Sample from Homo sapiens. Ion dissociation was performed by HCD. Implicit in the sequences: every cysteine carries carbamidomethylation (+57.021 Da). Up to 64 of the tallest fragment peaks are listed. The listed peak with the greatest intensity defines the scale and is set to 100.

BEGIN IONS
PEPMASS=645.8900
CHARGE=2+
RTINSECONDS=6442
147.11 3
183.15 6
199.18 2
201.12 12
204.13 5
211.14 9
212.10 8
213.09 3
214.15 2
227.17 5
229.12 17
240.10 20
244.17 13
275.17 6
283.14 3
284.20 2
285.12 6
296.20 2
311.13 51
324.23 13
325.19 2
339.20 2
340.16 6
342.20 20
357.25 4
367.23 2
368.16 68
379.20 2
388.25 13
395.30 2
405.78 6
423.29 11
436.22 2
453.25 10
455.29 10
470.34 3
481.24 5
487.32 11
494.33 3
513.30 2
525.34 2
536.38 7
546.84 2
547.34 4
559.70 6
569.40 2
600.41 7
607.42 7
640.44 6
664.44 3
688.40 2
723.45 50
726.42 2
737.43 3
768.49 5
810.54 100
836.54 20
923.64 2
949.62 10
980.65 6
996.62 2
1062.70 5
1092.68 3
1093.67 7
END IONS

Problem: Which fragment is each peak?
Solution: y1 at 147.11; internal LP-CO at 183.15; internal LI-CO at 199.18; y2 at 204.13; internal LP at 211.14; a2 at 212.10; internal LI at 227.17; b2 at 240.10; y3 at 275.17; a3 at 283.14; internal VLA at 284.20; b3 at 311.13; internal LPL at 324.23; internal AGLP at 339.20; a4 at 340.16; y7²⁺ at 357.25; b4 at 368.16; y4 at 388.25; y8²⁺ at 405.78; internal PLIV at 423.29; a5 at 453.25; b5 at 481.24; y5 at 487.32; internal PLIVL at 536.38; y6 at 600.41; internal PLIVLA at 607.42; y8 at 810.54; y10 at 980.65

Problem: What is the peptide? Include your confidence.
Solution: [Gln->pyro-Glu]-QQAGLPLIVLAGK
Confidence: firm

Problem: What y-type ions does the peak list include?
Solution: y1, y2, y3, y4, y5, y6, y7, y8 and y10.

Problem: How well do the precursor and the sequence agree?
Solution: Calculated m/z 645.8926 implies an error of -4.1 ppm.